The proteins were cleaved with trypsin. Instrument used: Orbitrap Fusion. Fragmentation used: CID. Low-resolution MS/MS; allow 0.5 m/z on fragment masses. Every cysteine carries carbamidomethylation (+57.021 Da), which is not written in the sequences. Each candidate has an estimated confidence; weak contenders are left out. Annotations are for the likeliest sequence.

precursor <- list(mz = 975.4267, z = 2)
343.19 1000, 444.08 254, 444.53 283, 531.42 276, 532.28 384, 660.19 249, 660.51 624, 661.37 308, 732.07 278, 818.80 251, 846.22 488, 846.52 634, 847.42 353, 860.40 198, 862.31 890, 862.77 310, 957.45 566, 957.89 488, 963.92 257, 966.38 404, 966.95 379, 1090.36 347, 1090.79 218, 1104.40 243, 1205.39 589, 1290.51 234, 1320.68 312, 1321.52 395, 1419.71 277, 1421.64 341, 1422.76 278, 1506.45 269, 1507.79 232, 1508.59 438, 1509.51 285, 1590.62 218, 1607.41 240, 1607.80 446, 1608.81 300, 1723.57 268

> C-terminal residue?
Arginine, symbol R.

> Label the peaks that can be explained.
y3+ +PAR = 343.19 | y4+ +T = 444.53 | y5+ +S = 531.42 | y6+ +E = 660.51 | y8+ +GE = 846.52 | y10+ +DE = 1090.36 | y11+ +D = 1205.39 | y12+ +D = 1320.68 | y13+ +T = 1421.64 | y14+ +S = 1508.59 | y15++ +Q = 818.80 | y16+ +S = 1723.57 | y16++ = 862.31 | b8+ = 860.40 | b10+ +DE = 1104.40 | b12+ +GE = 1290.51 | b13+ +E = 1419.71 | b14+ +S = 1506.45 | b15+ +T = 1607.80 | b9-H2O+ = 957.45 | b15-NH3+ = 1590.62 | precursor-H2O++ = 966.38 | y6+ M+1 = 661.37 | y8+ M+1 = 847.42 | y13+ M+1 = 1422.76 | y14+ M+1 = 1509.51 | b15+ M+1 = 1608.81

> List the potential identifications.
1. LISQSTDDDEGEESTPAR (99%)

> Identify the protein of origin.
Ion transport domain-containing protein (AB1Y20_002365, A0AB34J8Y3), residues 86 to 103.

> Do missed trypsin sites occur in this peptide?
None.

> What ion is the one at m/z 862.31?
Identity of m/z 862.31: y16++ - the last 16 residues (SQSTDDDEGEESTPAR), charge 2+.